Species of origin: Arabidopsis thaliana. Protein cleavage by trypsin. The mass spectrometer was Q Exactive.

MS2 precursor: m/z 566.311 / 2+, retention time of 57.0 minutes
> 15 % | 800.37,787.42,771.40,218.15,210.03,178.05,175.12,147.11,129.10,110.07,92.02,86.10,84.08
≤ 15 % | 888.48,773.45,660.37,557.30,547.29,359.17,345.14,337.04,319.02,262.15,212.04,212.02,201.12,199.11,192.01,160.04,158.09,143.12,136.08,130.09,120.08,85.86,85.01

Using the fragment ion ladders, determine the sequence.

Precursor at m/z 566.311 and 2+, hence neutral mass 1130.607 Da.

y series, C-terminal residue first, counted from water plus a proton (19.018):
y1 175.12: +156.10 = R
y2 262.15: +87.03 = S
y(n) 547.29: +285.14 = possibly E + R, or V + W (order not shown)
y(n) 660.37: +113.08 = L/I
y(n) 773.45: +113.08 = L/I
y(n) 888.48: +115.03 = D
Mass difference, last y ion to MH+: 243.13 = possibly D + K, or R + S (order not shown)

b series | from N-terminus | start H+ (1.007):
b(n) 359.17: +358.16 = a stretch of undetermined residues
b(n) 771.40: +412.23 = a stretch of undetermined residues
Gap between the last b ion and the whole peptide (MH+, less water): 342.20 = a stretch of undetermined residues

Between the cleavages of b 771.40 and y 547.29, by the precursor mass: 186.07 = possibly W, or A + D, or E + G (order not shown)
Between the cleavages of b 771.40 and y 262.15, by the precursor mass: 99.07 = V

Together the steps give [243.13]DLL[186.07]VSR, with each open stretch written as its mass. Each L may be isoleucine.

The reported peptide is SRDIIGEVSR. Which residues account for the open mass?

SR accounts for the 243.13 gap (calc. 243.133).
GE accounts for the 186.07 gap (calc. 186.064).
The peptide's calculated mass is 1130.604 Da.

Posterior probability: 99%
Ion assignments: 86.10 [L/I immonium], 175.12 [y1], 771.40 [b7], 547.29 [y5], 888.48 [y8], 158.09 [y1-NH3], 262.15 [y2], 359.17 [b3], 660.37 [y6], 773.45 [y7], 557.30 [precursor-H2O^2]